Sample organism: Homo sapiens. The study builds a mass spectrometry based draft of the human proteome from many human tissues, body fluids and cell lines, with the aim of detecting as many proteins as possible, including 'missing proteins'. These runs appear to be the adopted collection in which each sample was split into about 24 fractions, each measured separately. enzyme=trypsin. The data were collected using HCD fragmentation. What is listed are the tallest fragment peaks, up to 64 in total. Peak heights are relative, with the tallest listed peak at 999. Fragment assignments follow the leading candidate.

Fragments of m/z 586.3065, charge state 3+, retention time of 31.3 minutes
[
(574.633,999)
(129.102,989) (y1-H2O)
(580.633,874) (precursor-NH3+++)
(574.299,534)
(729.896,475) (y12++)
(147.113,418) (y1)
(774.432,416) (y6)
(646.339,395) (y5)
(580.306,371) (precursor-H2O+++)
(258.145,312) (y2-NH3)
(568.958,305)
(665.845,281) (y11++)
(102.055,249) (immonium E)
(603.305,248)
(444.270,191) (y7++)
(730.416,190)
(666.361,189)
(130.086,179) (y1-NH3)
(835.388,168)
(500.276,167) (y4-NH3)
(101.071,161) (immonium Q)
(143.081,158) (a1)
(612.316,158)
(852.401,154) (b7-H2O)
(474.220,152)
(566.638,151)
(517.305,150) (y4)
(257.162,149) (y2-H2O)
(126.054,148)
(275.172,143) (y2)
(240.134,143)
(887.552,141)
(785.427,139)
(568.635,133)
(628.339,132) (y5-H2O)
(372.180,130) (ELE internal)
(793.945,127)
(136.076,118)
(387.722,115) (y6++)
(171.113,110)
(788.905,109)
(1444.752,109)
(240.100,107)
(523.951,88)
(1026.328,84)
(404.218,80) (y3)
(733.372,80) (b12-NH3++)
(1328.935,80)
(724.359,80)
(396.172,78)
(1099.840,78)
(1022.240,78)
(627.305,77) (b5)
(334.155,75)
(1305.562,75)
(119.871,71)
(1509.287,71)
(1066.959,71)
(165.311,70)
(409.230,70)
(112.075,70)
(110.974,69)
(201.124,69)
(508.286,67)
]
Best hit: [+42.0106]-QQKAENELKELEQK
Estimated probability: 99%
Alternatives: n/a
Mods: acetylation on the N-terminus; Calculated mass: 1755.9003 Da; Precursor mass error: -1.5 ppm; Intensity explained: 54%; Bonds covered: 10 of 13; Protein's organism: Homo sapiens; Measured neutral mass: 1755.898 Da; Residues the ladder does not order: Q1-Q2, A4-E5, N6-E7